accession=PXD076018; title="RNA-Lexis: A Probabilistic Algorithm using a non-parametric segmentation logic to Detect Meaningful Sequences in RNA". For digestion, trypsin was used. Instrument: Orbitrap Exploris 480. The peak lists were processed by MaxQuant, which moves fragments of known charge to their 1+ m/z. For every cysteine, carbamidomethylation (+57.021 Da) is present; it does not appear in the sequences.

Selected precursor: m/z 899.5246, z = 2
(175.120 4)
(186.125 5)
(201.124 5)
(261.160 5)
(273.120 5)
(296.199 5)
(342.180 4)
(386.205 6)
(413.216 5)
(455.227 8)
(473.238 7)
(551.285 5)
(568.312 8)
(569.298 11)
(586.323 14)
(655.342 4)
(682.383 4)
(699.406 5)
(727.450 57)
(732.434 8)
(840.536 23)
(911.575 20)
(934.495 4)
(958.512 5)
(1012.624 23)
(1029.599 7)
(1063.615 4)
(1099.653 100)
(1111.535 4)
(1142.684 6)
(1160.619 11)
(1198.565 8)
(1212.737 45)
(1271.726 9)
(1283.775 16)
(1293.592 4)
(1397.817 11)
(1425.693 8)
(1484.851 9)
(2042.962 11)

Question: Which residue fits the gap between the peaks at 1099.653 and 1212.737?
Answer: Measured gap 113.084 versus residue mass 113.084: a match to leucine or isoleucine (L/I).

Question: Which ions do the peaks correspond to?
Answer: y1 (175.120), y6 (727.450), y7 (840.536), y8 (911.575), y9 (1012.624), y10 (1099.653), y11 (1212.737), y12 (1283.775), y13 (1397.817), y14 (1484.851), b2 (201.124), b6 (586.323), b7 (699.406), b3-H2O (296.199), b6-H2O (568.312), b6-NH3 (569.298), b7-NH3 (682.383), int SNA (273.120), int LSNA (386.205)

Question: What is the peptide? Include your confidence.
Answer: LSLSNAISTALPLTQLR
Conf.: firm

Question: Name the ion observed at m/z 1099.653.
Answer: The ion y10 accounts for m/z 1099.653: the last 10 residues (STALPLTQLR), charge 1+.